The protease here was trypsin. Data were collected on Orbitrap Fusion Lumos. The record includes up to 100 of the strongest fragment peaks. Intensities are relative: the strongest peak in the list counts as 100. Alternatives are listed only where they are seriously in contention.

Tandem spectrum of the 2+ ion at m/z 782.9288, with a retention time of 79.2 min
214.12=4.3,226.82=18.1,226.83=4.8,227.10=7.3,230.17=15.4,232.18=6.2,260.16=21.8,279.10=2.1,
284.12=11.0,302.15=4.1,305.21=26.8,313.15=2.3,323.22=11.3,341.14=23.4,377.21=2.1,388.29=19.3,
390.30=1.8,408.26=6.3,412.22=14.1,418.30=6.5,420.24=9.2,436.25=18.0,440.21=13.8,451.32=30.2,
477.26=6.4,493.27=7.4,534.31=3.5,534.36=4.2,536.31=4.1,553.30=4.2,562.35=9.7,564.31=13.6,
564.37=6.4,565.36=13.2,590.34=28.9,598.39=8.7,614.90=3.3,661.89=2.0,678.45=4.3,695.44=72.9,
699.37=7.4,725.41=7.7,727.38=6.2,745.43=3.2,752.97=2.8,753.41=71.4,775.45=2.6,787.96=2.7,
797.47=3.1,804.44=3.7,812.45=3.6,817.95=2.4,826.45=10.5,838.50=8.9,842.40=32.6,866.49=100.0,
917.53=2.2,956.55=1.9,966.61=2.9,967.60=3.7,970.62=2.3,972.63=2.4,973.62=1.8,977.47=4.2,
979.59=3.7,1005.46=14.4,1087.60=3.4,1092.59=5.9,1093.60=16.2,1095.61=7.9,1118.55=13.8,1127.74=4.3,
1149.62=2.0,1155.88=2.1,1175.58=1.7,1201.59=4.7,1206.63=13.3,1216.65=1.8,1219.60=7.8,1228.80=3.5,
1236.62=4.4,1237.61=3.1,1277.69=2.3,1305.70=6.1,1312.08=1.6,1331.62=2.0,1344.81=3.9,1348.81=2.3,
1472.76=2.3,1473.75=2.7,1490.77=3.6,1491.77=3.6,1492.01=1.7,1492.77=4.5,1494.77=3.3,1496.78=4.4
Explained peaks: 260.16 y2, 699.37 y7, 812.45 y8, 420.24 b1, 477.26 b2, 590.34 b3, 753.41 b4, 866.49 b5, 1092.59 b7, 1149.62 b8, 1206.63 b9, 1305.70 b10, 562.35 a3, 725.41 a4, 838.50 a5, 214.12 GGV internal, 284.12 PEG internal, 341.14 PEGG internal, 440.21 PEGGV internal, 553.30 PEGGVI internal, 305.21 cleaved tag
ID: (tmtpro)-DGIYLPEGGVIQ [0.99]
Modifications: a TMTpro tag on the N-terminus | Calculated mass: 1563.8469 Da | Precursor mass error: -2.5 ppm | Matched intensity: 42% | Bond coverage: 9 of 11 | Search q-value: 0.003 | Species: Bdellovibrio bacteriovorus | Precursor neutral mass: 1563.843 Da | Stretches of unproven order: P6-E7, I11-Q12